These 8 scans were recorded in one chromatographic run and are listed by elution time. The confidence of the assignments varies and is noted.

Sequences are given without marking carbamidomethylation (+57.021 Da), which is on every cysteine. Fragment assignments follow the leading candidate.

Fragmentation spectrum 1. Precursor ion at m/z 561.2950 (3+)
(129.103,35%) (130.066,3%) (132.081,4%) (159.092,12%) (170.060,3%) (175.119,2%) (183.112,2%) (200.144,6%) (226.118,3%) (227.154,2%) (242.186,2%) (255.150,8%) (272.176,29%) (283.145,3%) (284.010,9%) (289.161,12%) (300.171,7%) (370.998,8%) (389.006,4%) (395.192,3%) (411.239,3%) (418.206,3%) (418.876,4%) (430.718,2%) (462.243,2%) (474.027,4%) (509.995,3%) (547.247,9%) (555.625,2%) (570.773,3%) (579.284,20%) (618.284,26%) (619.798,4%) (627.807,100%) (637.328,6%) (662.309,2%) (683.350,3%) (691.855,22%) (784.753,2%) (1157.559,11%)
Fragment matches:
ion	m/z
y1 +R	175.119
y2 +N	289.161
y3 +E	418.206
y4 +E	547.247
y5 +A	618.284
y7²⁺ +NK	430.718
y10 +PAE	1157.559
y10²⁺	579.284
y11²⁺ +P	627.807
y11³⁺	418.876
y12²⁺ +K	691.855
b2 +WL	300.171
y10-NH3²⁺	570.773
b3-NH3	411.239
a2	272.176
int(LK)	242.186
int(PPAE)	395.192
int(PPAENK)	637.328
imm. W	159.092
Proposed peptide: WLKPPAENKAEENR
Chance of being right: 99%
Close rivals: none
Modifications: none; Formula: C74H116N22O23; Mass error: +2.9 ppm; Bonds covered: 9 of 13; Protein match: Tumor necrosis factor receptor superfamily member 19L (RELT, Q969Z4); Order not fixed by the main ion series: W1-L2, P5-E7, N8-K9

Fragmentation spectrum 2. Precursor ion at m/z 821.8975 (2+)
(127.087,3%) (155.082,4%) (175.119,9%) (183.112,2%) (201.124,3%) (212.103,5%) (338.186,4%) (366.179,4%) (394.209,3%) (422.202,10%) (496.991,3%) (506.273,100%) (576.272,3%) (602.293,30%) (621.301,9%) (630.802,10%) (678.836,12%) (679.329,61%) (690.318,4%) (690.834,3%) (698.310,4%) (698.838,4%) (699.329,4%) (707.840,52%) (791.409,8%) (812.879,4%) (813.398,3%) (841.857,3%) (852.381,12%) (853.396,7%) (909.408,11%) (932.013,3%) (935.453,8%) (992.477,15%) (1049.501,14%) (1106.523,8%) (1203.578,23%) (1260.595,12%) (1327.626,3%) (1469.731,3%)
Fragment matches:
ion	m/z
y1 +R	175.119
y2 +Y	338.186
y4 +PA	506.273
y5 +N[+0.9840]	621.301
y7 +GI	791.409
y9 +GS	935.453
y10 +G	992.477
y11 +G	1049.501
y12 +G	1106.523
y13 +P	1203.578
y13²⁺	602.293
y14 +G	1260.595
y14²⁺	630.802
y15²⁺ +P	679.329
y16²⁺ +G	707.840
b11	852.381
b12 +G	909.408
y16-H2O²⁺	698.838
y16-NH3²⁺	699.329
b5-H2O	422.202
b7-H2O	576.272
b9-H2O	690.318
a2	201.124
int(GP-CO)	127.087
int(GP)	155.082
int(GPG)	212.103
int(PGPGG)	366.179
Proposed peptide: EVGPGPGGGGSGIN[+0.9840]PAYR
Chance of being right: 99%
Close rivals: none
Modifications: deamidation on N14; Formula: C70H107N21O25; Mass error: +3.5 ppm; Bonds covered: 14 of 17; Protein match: Tumor necrosis factor receptor superfamily member 19L (RELT, Q969Z4); Order not fixed by the main ion series: E1-V2, G10-S11, P15-A16

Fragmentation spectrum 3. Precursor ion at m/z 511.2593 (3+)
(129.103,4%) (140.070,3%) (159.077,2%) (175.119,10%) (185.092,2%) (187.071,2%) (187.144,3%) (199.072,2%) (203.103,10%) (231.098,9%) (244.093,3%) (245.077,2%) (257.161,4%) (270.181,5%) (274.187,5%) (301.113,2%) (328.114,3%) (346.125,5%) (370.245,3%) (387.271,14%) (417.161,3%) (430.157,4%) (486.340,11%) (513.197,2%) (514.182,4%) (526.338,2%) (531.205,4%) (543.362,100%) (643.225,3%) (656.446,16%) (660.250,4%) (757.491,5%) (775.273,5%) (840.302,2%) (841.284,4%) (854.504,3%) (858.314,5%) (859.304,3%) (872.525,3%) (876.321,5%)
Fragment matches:
ion	m/z
y1 +R	175.119
y2 +V	274.187
y3 +L	387.271
y4 +V	486.340
y5 +G	543.362
y6 +I	656.446
y7 +T	757.491
y8 +D	872.525
b2 +TE	231.098
b3 +D	346.125
b4 +A	417.161
b5 +N	531.205
b6 +E	660.250
b7 +D	775.273
b8 +T	876.321
y2-NH3	257.161
y3-NH3	370.245
y5-NH3	526.338
y8-H2O	854.504
b3-H2O	328.114
b5-H2O	513.197
b5-NH3	514.182
b6-NH3	643.225
b8-H2O	858.314
a2	203.103
int(DA-CO)	159.077
int(DA)	187.071
int(NE)	244.093
int(ED)	245.077
int(IGV)	270.181
int(DAN)	301.113
int(EDAN)	430.157
Proposed peptide: TEDANEDTIGVLVR
Chance of being right: 99%
Close rivals: none
Modifications: none; Formula: C63H106N18O26; Mass error: +2.3 ppm; Bonds covered: 12 of 13; Protein match: Tumor necrosis factor receptor superfamily member 19L (RELT, Q969Z4); Order not fixed by the main ion series: T1-E2

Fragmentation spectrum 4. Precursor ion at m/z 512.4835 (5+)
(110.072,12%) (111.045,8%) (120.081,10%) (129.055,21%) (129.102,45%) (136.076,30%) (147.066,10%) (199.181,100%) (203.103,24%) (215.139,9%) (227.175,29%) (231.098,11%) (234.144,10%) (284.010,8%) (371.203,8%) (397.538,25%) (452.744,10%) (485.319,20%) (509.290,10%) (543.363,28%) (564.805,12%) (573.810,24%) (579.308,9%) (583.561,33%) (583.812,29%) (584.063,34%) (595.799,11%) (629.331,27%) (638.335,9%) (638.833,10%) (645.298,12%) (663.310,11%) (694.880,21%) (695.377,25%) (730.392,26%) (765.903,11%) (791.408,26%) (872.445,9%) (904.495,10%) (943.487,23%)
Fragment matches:
ion	m/z
y2 +SK	234.144
y3 +H	371.203
y5 +EY	663.310
y6 +K	791.408
y7 +L	904.495
y7²⁺	452.744
y8²⁺ +L	509.290
y9²⁺ +E	573.810
y10²⁺ +E	638.335
y11²⁺ +L	694.880
y12²⁺ +A	730.392
y13²⁺ +A	765.903
b2 +LI	227.175
y1-H2O	129.102
y5-H2O	645.298
y9-H2O²⁺	564.805
y10-H2O²⁺	629.331
a2	199.181
int(TE-CO)	203.103
int(IT)	215.139
int(TE)	231.098
imm. H	110.072
imm. Y	136.076
y10²⁺ M+1	638.833
y11²⁺ M+1	695.377
Proposed peptide: LITEKKENAAALEELLKEYHSK isolated at M+1
Chance of being right: 75%
Close rivals: LITEKKEN[+0.9840]AAALEELLKEYHSK (prob. 15%)
The 1 Da shift has two readings: isotope or deamidation.
Protein match: Tumor necrosis factor receptor superfamily member 19L (RELT, Q969Z4)

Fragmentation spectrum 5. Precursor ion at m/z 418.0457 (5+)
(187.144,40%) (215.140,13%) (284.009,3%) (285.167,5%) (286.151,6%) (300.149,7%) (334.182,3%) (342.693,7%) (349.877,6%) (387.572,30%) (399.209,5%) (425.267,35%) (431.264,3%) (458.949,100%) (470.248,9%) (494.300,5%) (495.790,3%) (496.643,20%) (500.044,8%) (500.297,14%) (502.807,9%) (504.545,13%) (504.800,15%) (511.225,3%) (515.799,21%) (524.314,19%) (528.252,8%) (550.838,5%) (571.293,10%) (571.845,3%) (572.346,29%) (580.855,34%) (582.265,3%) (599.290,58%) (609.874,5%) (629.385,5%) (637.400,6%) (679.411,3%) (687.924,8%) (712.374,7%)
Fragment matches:
ion	m/z
y7²⁺	431.264
y9²⁺ +SV	524.314
y9³⁺	349.877
y10²⁺ +L	580.855
y10³⁺	387.572
y11²⁺ +I	637.400
y11³⁺	425.267
y12²⁺ +T	687.924
y12³⁺	458.949
y13³⁺ +I	496.643
b3 +AGR	285.167
b5 +QG	470.248
b6 +E	599.290
b6²⁺	300.149
b7 +I	712.374
y9-NH3²⁺	515.799
y10-H2O²⁺	571.845
y10-NH3²⁺	572.346
y12-NH3²⁺	679.411
b6-NH3	582.265
a6	571.293
int(IT-CO)	187.144
int(IT)	215.140
int(GRQG)	399.209
Proposed peptide: AGRQGEITILSVGRFRVAR
Chance of being right: 90%
Close rivals: none
Modifications: none; Formula: C90H156N32O25; Mass error: +0.1 ppm; Bonds covered: 8 of 18; Protein match: Tumor necrosis factor receptor superfamily member 19L (RELT, Q969Z4); Order not fixed by the main ion series: A1-R3, Q4-G5, S11-V12, G13-R19

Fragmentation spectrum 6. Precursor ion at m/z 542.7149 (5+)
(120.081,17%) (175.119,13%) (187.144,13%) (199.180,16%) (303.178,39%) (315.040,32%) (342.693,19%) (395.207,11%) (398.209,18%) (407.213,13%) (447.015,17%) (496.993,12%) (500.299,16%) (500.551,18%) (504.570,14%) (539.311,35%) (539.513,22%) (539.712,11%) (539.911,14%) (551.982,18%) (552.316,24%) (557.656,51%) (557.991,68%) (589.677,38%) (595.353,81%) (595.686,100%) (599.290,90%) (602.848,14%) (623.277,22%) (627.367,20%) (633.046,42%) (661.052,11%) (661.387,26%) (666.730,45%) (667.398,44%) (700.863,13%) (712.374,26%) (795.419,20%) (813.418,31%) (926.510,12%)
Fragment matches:
ion	m/z
y1 +R	175.119
y2 +Q	303.178
y14³⁺	557.656
y15³⁺ +L	595.353
y16³⁺ +I	633.046
y17³⁺ +T	666.730
b6	599.290
b7 +I	712.374
b8 +T	813.418
b8²⁺	407.213
b9 +I	926.510
y10-H2O²⁺	627.367
b8-H2O	795.419
b8-H2O²⁺	398.209
p-NH3⁵⁺	539.311
imm. F	120.081
p-NH3⁵⁺ M+1	539.513
p-NH3⁵⁺ M+2	539.712
p-NH3⁵⁺ M+3	539.911
y14³⁺ M+1	557.991
y15³⁺ M+1	595.686
Proposed peptide: AGRQGEITILSVGRFRVARIPEQR
Chance of being right: 90%
Close rivals: none
Modifications: none; Formula: C117H201N41O33; Mass error: +2.6 ppm; Bonds covered: 7 of 23; Protein match: Tumor necrosis factor receptor superfamily member 19L (RELT, Q969Z4); Order not fixed by the main ion series: A1-E6, S11-E22

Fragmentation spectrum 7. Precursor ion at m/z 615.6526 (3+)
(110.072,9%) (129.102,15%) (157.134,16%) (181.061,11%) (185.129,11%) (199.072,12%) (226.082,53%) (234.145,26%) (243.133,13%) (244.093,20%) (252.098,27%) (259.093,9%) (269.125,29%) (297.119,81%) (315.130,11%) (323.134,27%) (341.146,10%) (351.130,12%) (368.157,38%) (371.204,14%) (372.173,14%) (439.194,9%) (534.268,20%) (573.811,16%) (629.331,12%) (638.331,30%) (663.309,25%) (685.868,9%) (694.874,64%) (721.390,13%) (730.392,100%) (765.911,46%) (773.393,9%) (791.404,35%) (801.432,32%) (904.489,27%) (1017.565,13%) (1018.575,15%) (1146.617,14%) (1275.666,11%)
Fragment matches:
ion	m/z
y2 +SK	234.145
y3 +H	371.204
y4 +Y	534.268
y5 +E	663.309
y6 +K	791.404
y7 +L	904.489
y8 +L	1017.565
y9 +E	1146.617
y9²⁺	573.811
y10 +E	1275.666
y10²⁺	638.331
y11²⁺ +L	694.874
y12²⁺ +A	730.392
y13²⁺ +A	765.911
y14²⁺ +A	801.432
b2 +EN	244.093
b3 +A	315.130
y1-H2O	129.102
y6-H2O	773.393
y10-H2O²⁺	629.331
y11-H2O²⁺	685.868
y12-H2O²⁺	721.390
b2-H2O	226.082
b3-H2O	297.119
b4-H2O	368.157
b5-H2O	439.194
int(AL-CO)	157.134
int(AL)	185.129
int(LE)	243.133
int(EE)	259.093
imm. H	110.072
y8 M+1	1018.575
Proposed peptide: ENAAALEELLKEYHSK
Chance of being right: 99%
Close rivals: none
Modifications: none; Formula: C81H129N21O28; Mass error: +2.4 ppm; Bonds covered: 13 of 15; Protein match: Tumor necrosis factor receptor superfamily member 19L (RELT, Q969Z4); Order not fixed by the main ion series: E1-N2, S15-K16

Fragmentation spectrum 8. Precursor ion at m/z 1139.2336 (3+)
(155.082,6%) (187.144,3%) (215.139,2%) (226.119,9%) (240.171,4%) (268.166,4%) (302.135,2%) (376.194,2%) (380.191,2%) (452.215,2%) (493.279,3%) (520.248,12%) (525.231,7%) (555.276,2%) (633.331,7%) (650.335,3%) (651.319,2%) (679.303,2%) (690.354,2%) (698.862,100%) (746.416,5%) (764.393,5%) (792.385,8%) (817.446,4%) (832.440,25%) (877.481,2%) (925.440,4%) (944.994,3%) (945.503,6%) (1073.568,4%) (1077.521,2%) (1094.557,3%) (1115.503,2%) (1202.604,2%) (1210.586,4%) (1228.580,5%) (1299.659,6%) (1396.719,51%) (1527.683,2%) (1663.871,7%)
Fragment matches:
ion	m/z
y4	376.194
y6 +GS	520.248
y7 +L	633.331
y8 +L	746.416
y9 +A	817.446
y10 +Q	945.503
y11 +Q	1073.568
y12 +E	1202.604
y13 +P	1299.659
y13²⁺	650.335
y14 +P	1396.719
y14²⁺	698.862
y17 +PGL	1663.871
y17²⁺	832.440
y19²⁺ +PQ	944.994
y22²⁺ +PDS	1094.557
b2 +TI	215.139
b11	1115.503
b12 +L	1228.580
b15 +PDS	1527.683
y14-NH3²⁺	690.354
b6-H2O	555.276
b9-H2O	925.440
b12-H2O	1210.586
a2	187.144
int(GP)	155.082
int(PQ)	226.119
int(PGL)	268.166
int(TEA)	302.135
int(PQPG)	380.191
int(PPEQ)	452.215
int(PQPGL)	493.279
int(PDSPQ)	525.231
Proposed peptide: TITEAGPSWGDLPDSPQPGLPPEQQALLGSGGSR
Chance of being right: 90%
Close rivals: none
Modifications: none; Formula: C148H231N41O52; Mass error: +2.9 ppm; Bonds covered: 15 of 33; Protein match: Tumor necrosis factor receptor superfamily member 19L (RELT, Q969Z4); Order not fixed by the main ion series: T1-I2, T3-D11, P13-S15, P16-Q17, P18-L20, G29-S30, G31-R34

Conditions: The sample analysed here came from Homo sapiens. The protein sample was treated with trypsin for digestion. Fragmentation type: HCD.